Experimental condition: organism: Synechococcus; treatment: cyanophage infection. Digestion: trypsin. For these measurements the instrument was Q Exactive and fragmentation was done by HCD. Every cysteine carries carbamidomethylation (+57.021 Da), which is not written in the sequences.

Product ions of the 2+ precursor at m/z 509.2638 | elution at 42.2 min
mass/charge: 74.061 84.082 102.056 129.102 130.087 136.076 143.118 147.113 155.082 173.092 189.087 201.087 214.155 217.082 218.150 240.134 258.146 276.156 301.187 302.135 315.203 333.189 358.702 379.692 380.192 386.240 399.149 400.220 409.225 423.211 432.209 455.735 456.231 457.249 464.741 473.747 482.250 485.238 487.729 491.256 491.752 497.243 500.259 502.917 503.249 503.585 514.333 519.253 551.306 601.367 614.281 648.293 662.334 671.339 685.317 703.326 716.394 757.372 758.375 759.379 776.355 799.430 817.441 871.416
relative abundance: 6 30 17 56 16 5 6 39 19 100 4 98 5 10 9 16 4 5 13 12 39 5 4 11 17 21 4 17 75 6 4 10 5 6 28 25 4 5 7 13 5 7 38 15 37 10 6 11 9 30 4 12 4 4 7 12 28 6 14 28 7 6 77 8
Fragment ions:
m/z 147.113: y1
m/z 218.150: y2
m/z 315.203: y3
m/z 386.240: y4
m/z 514.333: y5
m/z 601.367: y6
m/z 301.187: y6++
m/z 716.394: y7
m/z 358.702: y7++
m/z 817.441: y8
m/z 409.225: y8++
m/z 473.747: y9++
m/z 201.087: b2
m/z 302.135: b3
m/z 703.326: b7
m/z 871.416: b9
m/z 129.102: y1-H2O
m/z 130.087: y1-NH3
m/z 799.430: y8-H2O
m/z 400.220: y8-H2O++
m/z 464.741: y9-H2O++
m/z 399.149: b4-H2O
m/z 614.281: b6-H2O
m/z 685.317: b7-H2O
m/z 173.092: a2
m/z 500.259: precursor-H2O++
m/z 189.087: int(TD-CO)
m/z 217.082: int(TD)
m/z 240.134: int(APA)
m/z 432.209: int(TDSK)
m/z 74.061: Imm-T
m/z 84.082: Imm-K-NH3
m/z 102.056: Imm-E
Sequence: AETDSKAPAK
Confidence: confident, 99%
Mods: none
Molecular formula: C42H72N12O17
Theoretical neutral mass: 1016.5138 Da
Cleavages seen: 9 of 9
Observed mass: 1016.513 Da
Residues whose order the peaks leave open: none